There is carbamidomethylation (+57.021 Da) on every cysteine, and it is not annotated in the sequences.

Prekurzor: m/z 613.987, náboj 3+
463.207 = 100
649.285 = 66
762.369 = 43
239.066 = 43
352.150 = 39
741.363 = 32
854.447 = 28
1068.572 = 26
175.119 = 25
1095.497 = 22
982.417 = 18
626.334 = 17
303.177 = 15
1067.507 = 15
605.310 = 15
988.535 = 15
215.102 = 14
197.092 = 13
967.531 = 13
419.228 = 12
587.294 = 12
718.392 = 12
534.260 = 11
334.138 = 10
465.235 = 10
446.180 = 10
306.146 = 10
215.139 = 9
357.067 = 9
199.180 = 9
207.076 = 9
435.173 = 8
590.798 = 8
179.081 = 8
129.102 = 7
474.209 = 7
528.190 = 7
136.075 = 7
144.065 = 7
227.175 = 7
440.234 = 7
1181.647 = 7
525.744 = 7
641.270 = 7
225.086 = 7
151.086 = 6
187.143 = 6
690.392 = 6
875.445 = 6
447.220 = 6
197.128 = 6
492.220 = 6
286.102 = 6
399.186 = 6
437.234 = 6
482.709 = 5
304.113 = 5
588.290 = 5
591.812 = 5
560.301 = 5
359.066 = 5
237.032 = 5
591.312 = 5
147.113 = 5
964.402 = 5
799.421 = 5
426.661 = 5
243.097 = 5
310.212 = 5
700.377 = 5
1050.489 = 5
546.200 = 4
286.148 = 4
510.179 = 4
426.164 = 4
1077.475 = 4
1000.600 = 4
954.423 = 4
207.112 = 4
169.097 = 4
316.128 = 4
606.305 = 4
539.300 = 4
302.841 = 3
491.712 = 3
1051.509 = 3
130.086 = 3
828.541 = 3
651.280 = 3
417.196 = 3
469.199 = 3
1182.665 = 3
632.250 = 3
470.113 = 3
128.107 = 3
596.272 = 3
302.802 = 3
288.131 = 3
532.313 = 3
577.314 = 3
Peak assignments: y1+ (175.119), y3+ (440.234), y4+ (539.300), y5+ (626.334), y6+ (741.363), y7+ (854.447), y8+ (967.531), y9+ (1068.572), y10+ (1181.647), y14++ (799.421), b2+ (243.097), b5+ (546.200), b2-H2O+ (225.086), b5-H2O+ (528.190), b6-H2O+ (641.270), a1+ (144.065), a2+ (215.102), internal SDT-H2O (286.102), internal SDT (304.113), internal SDTL (417.196)
Best hit: (ac)-EASDTLLTLLDSVQHR - about even, 60% / (ac)-EASDTLLTLLDSVHQR - less likely, 5%
The peaks leave doubt about the order of one residue pair.

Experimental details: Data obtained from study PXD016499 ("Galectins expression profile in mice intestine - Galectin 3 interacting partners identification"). Source organism: Mus musculus. Sample details: strain: C57BL/6; material: jejunum enterocytes. The protease used was trypsin. For these spectra the fragmentation method was HCD.